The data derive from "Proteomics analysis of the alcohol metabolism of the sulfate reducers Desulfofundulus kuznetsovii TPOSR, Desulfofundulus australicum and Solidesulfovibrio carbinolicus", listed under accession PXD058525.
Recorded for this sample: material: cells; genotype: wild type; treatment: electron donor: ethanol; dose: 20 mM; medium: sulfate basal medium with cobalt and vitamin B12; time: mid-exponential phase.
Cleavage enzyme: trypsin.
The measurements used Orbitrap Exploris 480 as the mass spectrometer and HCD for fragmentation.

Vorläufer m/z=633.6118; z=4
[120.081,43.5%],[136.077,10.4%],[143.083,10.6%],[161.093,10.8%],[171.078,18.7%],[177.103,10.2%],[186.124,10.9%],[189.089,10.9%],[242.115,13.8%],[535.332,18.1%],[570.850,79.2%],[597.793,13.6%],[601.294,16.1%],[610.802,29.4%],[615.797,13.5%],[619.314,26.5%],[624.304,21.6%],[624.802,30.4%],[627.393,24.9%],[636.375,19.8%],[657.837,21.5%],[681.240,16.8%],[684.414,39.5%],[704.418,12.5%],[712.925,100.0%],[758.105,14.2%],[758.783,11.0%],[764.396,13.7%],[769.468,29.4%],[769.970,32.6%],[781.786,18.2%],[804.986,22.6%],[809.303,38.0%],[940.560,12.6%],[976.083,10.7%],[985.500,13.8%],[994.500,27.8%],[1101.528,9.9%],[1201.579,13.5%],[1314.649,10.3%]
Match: STAPSHAGTLALGNIAGRPTLLLSGR
How sure: probable, 90%
Calculated mass: 2530.3980 Da; Matched intensity: 55%; From protein: Purine nucleoside phosphorylase (C3Y92_14730, A0A4P6HMJ1); Protein positions: 58-83; Observed mass: 2530.418 Da; Order not shown by the fragments: S1-T2, P4-H6, G8-L10, G17-R26
Matched peaks:
535.33	y10²⁺
570.85	y11²⁺ +A
627.39	y12²⁺ +I
684.41	y13²⁺ +N
712.93	y14²⁺ +G
769.47	y15²⁺ +L
804.99	y16²⁺ +A
940.56	y19²⁺ +GTL
976.08	y20²⁺ +A
758.11	y23³⁺ +PSH
781.79	y24³⁺ +A
189.09	b2 +ST
994.50	b11
704.42	y14-NH3²⁺
171.08	b2-H2O
242.12	b3-H2O
161.09	a2
769.97	y15²⁺+i